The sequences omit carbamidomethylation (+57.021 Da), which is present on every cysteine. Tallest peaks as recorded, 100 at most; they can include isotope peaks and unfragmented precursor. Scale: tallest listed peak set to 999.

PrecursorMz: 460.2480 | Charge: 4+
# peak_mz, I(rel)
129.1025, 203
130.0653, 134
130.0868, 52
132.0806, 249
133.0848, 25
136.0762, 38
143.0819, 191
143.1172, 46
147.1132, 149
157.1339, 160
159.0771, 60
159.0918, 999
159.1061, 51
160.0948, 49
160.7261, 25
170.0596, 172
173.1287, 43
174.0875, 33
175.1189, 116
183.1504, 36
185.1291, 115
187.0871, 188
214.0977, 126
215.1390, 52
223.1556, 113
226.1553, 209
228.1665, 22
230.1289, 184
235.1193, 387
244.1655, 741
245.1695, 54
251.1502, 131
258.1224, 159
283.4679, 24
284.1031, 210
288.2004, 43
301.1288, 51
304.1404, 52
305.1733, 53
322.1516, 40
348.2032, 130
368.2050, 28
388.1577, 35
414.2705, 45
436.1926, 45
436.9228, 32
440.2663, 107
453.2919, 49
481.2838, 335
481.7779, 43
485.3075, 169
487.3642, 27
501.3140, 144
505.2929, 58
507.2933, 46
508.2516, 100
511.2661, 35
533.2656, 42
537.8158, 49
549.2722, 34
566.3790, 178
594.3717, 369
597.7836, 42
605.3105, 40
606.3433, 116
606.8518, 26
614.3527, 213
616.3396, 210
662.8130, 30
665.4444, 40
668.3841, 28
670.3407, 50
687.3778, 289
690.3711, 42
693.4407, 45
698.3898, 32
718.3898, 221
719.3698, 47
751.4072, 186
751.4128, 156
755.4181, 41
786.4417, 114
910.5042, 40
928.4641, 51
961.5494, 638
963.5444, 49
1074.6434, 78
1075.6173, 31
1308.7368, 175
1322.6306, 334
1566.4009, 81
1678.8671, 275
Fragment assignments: 129.1025 y1-H2O; 130.0868 y1-NH3; 143.0819 b2; 147.1132 y1; 159.0918 imm(W); 160.0948 imm(W) M+1; 226.1553 y2-H2O; 244.1655 y2; 245.1695 y2 M+1; 304.1404 int. SPH-H2O; 322.1516 int. SPH; 348.2032 int. PHL; 414.2705 y4; 436.1926 int. NSPH; 436.9228 y12 3+; 481.2838 y9 2+; 485.3075 y5; 537.8158 y10 2+; 606.3433 y11 2+; 614.3527 y6; 698.3898 y13 2+; 751.4072 y7; 755.4181 y14 2+; 961.5494 y9; 1074.6434 y10; 1308.7368 y12; 1678.8671 y15-NH3
Proposed peptides:
#1 AAWNSPHLPIHEAGLPK | 99%
PTMs: none; Chemical formula: C85H128N24O22; Explained intensity: 46%; Precursor neutral mass: 1836.963 Da; Stretches of unproven order: P9-I10, G14-L15

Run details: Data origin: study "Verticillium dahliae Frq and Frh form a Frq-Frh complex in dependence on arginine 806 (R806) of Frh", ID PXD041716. The sample material stems from Verticillium dahliae JR2. Conditions of this sample: strain: JR2; material: mycelium; medium: simulated xylem medium; time: 2 days; extract: GFP pull-down eluate. Protein cleavage by trypsin. Note that the instrument was Q Exactive HF. Multiply charged fragments may be listed at their singly charged m/z, since the data were charge-deconvoluted.